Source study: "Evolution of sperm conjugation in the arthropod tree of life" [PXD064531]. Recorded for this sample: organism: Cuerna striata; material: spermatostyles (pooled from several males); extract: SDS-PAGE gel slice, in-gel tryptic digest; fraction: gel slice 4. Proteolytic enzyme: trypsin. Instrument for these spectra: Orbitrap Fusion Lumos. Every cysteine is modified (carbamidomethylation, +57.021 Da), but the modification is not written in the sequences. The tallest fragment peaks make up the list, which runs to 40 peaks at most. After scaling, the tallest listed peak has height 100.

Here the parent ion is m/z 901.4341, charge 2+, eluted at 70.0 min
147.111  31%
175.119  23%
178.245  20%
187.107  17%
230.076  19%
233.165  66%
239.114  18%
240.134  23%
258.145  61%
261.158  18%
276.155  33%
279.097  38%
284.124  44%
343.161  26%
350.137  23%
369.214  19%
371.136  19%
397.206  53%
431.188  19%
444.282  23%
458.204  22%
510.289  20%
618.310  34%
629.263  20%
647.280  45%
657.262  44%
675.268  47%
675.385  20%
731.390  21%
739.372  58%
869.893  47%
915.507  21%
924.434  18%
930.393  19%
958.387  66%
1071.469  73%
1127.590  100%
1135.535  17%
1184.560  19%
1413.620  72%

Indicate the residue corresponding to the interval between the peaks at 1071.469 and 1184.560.
Subtraction gives 113.091, which matches the residue mass of leucine or isoleucine (L/I) (113.084).

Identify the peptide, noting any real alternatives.
YDASTHPDAIINDIEK (high)

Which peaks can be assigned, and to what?
y(1): 147.111
y(2): 276.155
y(5): 618.310
y(6): 731.390
y(8): 915.507
y(10): 1127.590
b(2): 279.097
b(3): 350.137
b(6): 675.268
b(9): 958.387
b(10): 1071.469
b(11): 1184.560
b(13): 1413.620
y(2)-H2O: 258.145
b(6)-H2O: 657.262
a(6): 647.280
a(9): 930.393
int(ND): 230.076
int(TH): 239.114
int(PDA): 284.124
int(IND): 343.161
int(PDAI): 397.206
int(PDAII): 510.289

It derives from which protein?
Glutathione peroxidase (g.38256, A0A1B6FE11, Cuerna arida), residues 83 to 98.

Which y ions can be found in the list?
y1, y2, y5, y6, y8 and y10.